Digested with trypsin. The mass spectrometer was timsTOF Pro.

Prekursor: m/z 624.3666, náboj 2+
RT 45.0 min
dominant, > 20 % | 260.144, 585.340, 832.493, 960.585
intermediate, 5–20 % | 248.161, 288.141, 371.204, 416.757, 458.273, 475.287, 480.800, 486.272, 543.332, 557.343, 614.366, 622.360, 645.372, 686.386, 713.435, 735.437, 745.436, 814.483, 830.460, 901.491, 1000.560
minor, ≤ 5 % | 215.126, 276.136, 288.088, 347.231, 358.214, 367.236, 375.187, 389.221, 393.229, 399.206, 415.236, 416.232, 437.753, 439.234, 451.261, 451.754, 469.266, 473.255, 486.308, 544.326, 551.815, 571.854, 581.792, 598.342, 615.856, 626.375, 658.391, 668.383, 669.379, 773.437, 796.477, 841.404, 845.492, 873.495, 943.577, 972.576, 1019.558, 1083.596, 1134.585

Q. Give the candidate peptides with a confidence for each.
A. C(pam)IKPLFGAVTK
Chance of being right: 0.99

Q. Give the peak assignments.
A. 248.161 = y2; 260.144 = a2; 276.136 = internal FGA; 288.141 = b2; 347.231 = y3; 358.214 = internal PLF; 389.221 = internal LFGA; 399.206 = b3-NH3; 415.236 = internal PLFG; 416.232 = b3; 416.757 = y8²⁺; 451.261 = b8²⁺; 475.287 = y5; 480.800 = y9²⁺; 486.272 = internal PLFGA; 486.308 = internal KPLF; 585.340 = internal PLFGAV; 615.856 = precursor-NH3²⁺; 622.360 = y6; 626.375 = b5; 735.437 = y7; 773.437 = b6; 814.483 = y8-H2O; 830.460 = b7; 832.493 = y8; 901.491 = b8; 943.577 = y9-NH3; 960.585 = y9; 972.576 = a9; 1000.560 = b9; 1083.596 = b10-H2O

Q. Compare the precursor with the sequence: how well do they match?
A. The calculated m/z equals 624.3627; accordingly, the error equals +6.3 ppm.